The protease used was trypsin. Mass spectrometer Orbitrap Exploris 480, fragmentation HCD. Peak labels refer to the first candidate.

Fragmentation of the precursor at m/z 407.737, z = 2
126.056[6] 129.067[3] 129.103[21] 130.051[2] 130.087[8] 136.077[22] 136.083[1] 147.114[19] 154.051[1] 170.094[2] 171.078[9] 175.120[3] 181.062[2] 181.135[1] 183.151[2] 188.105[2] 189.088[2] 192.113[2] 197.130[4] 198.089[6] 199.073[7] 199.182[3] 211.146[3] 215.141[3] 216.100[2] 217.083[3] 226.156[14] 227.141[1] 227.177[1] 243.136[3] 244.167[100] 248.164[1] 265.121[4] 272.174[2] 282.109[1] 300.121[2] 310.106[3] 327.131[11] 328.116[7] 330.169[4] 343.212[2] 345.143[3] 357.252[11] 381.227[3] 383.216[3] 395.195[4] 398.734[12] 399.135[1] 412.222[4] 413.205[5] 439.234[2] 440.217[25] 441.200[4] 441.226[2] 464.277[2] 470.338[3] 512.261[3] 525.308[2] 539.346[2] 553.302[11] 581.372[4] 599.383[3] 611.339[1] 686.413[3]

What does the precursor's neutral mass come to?
813.459 Da, from (m/z − 1.00728) × 2.

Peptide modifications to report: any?
No, there is none to report.

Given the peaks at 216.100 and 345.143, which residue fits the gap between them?
Gap: 129.043 | Match: glutamate (E) | Residue mass: 129.043

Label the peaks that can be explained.
y1-H2O = 129.10, y1-NH3 = 130.09, y1 = 147.11, IP-CO internal = 183.15, a2 = 188.11, SE-CO internal = 189.09, b2-H2O = 198.09, b2-NH3 = 199.07, II-CO internal = 199.18, IP internal = 211.15, EI-CO internal = 215.14, b2 = 216.10, SE internal = 217.08, y2-H2O = 226.16, y2-NH3 = 227.14, II internal = 227.18, EI internal = 243.14, y2 = 244.17, b3-H2O = 327.13, b3-NH3 = 328.12, SEI internal = 330.17, b3 = 345.14, y3 = 357.25, p-H2O^2 = 398.73, b4-H2O = 440.22, b4-NH3 = 441.20, y4 = 470.34, b5-H2O = 553.30, y5-H2O = 581.37, y5 = 599.38, y6 = 686.41

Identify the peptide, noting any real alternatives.
QSEIIPK, confident, 99%

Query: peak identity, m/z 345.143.
That's b3 at m/z 345.143, in other words the first 3 residues (QSE), charge 1+.

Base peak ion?
The peak at m/z 244.167 belongs to y2, i.e. the last 2 residues (PK), charge 1+.

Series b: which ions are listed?
b2 and b3.

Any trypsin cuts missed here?
It has none.